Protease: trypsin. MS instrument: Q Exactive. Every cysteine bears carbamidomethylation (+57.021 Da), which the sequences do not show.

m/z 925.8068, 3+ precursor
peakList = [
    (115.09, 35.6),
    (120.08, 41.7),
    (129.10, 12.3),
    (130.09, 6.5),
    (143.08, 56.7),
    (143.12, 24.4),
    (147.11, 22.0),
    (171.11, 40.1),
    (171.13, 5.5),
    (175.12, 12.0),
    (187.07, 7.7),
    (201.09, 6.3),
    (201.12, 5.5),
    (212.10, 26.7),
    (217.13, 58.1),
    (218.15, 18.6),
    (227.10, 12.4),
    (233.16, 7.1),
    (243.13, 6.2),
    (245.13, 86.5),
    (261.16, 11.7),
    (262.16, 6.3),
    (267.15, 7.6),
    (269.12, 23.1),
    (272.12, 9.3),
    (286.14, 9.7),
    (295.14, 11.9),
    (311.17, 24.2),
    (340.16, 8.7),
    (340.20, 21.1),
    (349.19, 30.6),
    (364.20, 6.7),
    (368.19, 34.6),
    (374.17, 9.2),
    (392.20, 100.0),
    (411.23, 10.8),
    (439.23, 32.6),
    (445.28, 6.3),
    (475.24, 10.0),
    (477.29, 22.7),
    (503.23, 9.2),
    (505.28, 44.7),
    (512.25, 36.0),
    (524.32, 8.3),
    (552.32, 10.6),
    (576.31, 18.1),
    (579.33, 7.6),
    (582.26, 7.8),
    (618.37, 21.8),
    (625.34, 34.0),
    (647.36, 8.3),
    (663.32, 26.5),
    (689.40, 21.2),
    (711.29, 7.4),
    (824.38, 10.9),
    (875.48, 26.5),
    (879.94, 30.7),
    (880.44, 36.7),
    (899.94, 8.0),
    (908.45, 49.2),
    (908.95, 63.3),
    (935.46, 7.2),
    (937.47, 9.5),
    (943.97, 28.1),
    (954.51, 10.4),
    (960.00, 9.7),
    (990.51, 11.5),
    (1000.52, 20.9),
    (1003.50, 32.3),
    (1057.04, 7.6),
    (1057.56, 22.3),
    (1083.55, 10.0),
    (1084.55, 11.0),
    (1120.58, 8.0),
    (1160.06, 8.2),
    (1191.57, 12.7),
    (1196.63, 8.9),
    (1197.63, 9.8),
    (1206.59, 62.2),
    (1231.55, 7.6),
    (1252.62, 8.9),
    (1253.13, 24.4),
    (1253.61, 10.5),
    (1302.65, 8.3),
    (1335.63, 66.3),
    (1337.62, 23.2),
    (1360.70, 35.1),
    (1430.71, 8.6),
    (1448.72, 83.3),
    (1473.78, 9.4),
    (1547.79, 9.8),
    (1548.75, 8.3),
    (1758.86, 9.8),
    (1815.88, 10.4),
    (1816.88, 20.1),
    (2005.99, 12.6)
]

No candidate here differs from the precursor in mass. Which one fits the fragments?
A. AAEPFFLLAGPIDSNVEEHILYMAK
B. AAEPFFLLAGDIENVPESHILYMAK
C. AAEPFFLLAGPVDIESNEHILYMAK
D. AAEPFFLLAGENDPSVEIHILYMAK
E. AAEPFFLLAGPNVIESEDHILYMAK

The answer is E. Count of matched b and y ions: 17 for A, 16 for B, 16 for C, 16 for D and 21 for E.

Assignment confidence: firm, 99%
Assigned peaks: a2 = 115.09, F immonium = 120.08, y1-H2O = 129.10, y1-NH3 = 130.09, b2 = 143.08, y1 = 147.11, y2-NH3 = 201.12, y2 = 218.15, int GPN = 269.12, b3 = 272.12, int PNV = 311.17, int AGPN = 340.16, y3 = 349.19, int GPNV = 368.19, int EPF = 374.17, int PFF = 392.20, int FLLA = 445.28, int PFFL = 505.28, y4 = 512.25, int PFFLL = 618.37, y5 = 625.34, b6 = 663.32, int PFFLLA = 689.40, y7 = 875.48, y15²⁺ = 879.94, y15²⁺ isotope = 880.44, y16-NH3²⁺ = 899.94, y16²⁺ = 908.45, y16²⁺ isotope = 908.95, y17-NH3²⁺ = 935.46, y17²⁺ = 943.97, y8 = 990.51, y18²⁺ = 1000.52, y19²⁺ = 1057.04, y10 = 1206.59, y11 = 1335.63, y12-H2O = 1430.71, y12 = 1448.72, y13 = 1547.79, y15 = 1758.86, y16 = 1815.88, y16 isotope = 1816.88